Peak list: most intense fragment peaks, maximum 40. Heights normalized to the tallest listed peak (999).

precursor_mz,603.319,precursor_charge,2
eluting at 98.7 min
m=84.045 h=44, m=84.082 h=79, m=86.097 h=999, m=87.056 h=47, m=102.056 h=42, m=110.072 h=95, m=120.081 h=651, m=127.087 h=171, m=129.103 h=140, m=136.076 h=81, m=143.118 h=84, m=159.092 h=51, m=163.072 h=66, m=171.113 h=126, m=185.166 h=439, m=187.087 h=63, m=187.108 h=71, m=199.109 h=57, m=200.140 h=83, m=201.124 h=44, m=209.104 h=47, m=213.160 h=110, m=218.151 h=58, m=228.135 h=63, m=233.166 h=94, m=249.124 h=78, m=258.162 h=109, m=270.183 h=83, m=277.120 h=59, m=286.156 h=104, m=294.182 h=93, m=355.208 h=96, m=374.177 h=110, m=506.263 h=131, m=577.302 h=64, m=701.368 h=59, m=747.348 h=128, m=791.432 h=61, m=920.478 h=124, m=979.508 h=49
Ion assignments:
- y2, 294.182
- y4, 506.263
- y5, 577.302
- y7, 791.432
- y8, 920.478
- b2, 286.156
- y1-H2O, 129.103
- a2, 258.162
- imm. E-H2O, 84.045
- imm. K-NH3, 84.082
- imm. L/I, 86.097
- imm. E, 102.056
- imm. F, 120.081
- imm. W, 159.092
Call: VWETLAPDFK
P(correct): 99%
Other possibilities: none
Modified residues: none
Theoretical neutral mass: 1204.6128 Da
Observed mass: 1204.623 Da

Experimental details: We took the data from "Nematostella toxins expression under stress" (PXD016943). Biological source: Nematostella vectensis. Recorded for this sample: material: whole polyps (3 females pooled); strain: North Carolina population; treatment: control (20 °C, normal conditions). The digesting enzyme was trypsin. Instrument: Q Exactive, HCD.